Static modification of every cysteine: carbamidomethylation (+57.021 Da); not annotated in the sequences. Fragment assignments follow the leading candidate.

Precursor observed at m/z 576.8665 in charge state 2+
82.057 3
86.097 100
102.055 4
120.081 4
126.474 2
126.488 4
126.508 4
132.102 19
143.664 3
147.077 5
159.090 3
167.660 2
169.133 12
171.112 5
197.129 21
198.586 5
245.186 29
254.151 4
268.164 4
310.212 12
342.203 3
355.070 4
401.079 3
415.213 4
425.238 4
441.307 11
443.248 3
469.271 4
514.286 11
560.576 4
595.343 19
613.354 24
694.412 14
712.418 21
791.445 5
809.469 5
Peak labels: 132.102: y1 +L, 245.186: y2 +L, 441.307: y4 +PV, 171.112: b2 +VA, 514.286: b5 +TLE, 613.354: b6 +V, 712.418: b7 +V, 809.469: b8 +P, 254.151: b3-18, 595.343: b6-18, 694.412: b7-18, 169.133: internal VP-28, 197.129: internal VP, 310.212: internal PVL, 342.203: internal LEV, 425.238: internal EVVP, 443.248: internal TLEV, 86.097: immonium L/I, 102.055: immonium E
Likeliest peptide: VATLEVVPVLL (firm, 99%)
Formula: C55H97N11O15 | Precursor mass error: +1.6 ppm | Intensity explained: 83% | Protein: Importin-95 (SMACR_05454, A0A8S8ZI08) | Protein positions: 322-332

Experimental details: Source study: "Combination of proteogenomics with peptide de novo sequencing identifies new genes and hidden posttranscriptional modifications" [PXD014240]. The biological material was derived from Sordaria macrospora. Sample conditions: strain: R19027 (wild type); genotype: wild type; genome: PRJNA391581; material: mycelium; time: 7 days; medium: BMM liquid medium; method: trypsin digestion, pH 8. Digestion enzyme: trypsin.